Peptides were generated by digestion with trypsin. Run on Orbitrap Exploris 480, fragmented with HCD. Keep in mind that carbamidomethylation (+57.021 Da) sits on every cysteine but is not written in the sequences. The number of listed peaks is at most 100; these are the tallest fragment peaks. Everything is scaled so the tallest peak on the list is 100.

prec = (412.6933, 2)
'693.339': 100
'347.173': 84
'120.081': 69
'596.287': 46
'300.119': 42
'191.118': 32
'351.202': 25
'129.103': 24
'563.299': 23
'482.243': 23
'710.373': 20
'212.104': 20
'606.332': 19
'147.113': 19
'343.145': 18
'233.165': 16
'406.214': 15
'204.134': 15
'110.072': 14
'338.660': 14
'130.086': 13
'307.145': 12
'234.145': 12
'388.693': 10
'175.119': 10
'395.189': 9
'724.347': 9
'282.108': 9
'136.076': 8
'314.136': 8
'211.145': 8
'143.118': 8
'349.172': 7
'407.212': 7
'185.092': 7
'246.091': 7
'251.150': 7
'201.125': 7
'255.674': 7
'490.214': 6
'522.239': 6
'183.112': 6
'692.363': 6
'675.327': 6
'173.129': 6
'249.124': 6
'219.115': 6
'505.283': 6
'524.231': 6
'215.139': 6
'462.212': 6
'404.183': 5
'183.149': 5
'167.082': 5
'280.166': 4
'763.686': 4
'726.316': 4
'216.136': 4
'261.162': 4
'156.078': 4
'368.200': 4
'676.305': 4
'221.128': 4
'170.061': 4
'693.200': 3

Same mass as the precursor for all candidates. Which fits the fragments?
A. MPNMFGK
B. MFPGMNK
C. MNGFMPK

A. Matched b and y ions: 8 for A, 3 for B and 4 for C.

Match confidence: 99%
Annotation:
120.081 → immonium F
129.103 → y1-H2O
130.086 → y1-NH3
147.113 → y1
204.134 → y2
212.104 → int. PN
246.091 → int. NM
338.660 → y6-NH3++
343.145 → b3
347.173 → y6++
351.202 → y3
404.183 → parent-NH3++
482.243 → y4
490.214 → int. PNMF
596.287 → y5
693.339 → y6